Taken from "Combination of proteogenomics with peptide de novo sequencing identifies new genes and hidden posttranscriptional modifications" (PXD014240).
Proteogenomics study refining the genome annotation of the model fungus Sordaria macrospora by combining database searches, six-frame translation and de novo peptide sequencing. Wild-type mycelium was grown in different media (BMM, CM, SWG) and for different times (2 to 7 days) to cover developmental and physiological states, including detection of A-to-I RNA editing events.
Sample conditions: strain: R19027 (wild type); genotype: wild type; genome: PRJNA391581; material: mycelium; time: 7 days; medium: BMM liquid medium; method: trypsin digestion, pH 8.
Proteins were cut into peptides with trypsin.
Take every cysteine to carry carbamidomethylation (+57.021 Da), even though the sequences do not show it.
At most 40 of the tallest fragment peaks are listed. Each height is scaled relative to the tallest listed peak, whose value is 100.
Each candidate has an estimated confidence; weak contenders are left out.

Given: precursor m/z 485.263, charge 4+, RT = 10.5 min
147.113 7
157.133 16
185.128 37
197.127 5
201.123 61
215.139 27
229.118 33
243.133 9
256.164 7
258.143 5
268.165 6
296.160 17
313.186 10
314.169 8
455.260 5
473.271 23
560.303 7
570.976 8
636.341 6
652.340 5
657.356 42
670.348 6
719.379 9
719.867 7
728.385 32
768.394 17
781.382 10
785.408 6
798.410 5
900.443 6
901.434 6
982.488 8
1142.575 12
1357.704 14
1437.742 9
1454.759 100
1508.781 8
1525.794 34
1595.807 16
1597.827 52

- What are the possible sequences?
  VELAAPSKNKDQPSPTQK (99%)

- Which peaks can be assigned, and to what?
  147.113: y1+ | 157.133: internal LA-CO | 185.128: internal LA | 201.123: a2+ | 215.139: internal EL-CO | 229.118: b2+ | 243.133: internal EL | 256.164: internal LAA | 258.143: y2-NH3+ | 296.160: internal ELA-H2O | 313.186: internal PSK | 314.169: internal ELA | 455.260: y4-H2O+ | 473.271: y4+ | 560.303: y5+ | 657.356: y6+ | 670.348: y12-H2O++ | 768.394: y7-NH3+ | 785.408: y7+ | 900.443: y8+ | 1142.575: y10+ | 1357.704: y12+ | 1437.742: y13-NH3+ | 1454.759: y13+ | 1508.781: y14-NH3+ | 1525.794: y14+

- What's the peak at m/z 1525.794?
  The annotation at m/z 1525.794 is y14+, which stands for the last 14 residues (APSKNKDQPSPTQK), charge 1+.

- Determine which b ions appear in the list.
  b2.

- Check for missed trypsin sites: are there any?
  2 found, after K8 and K10.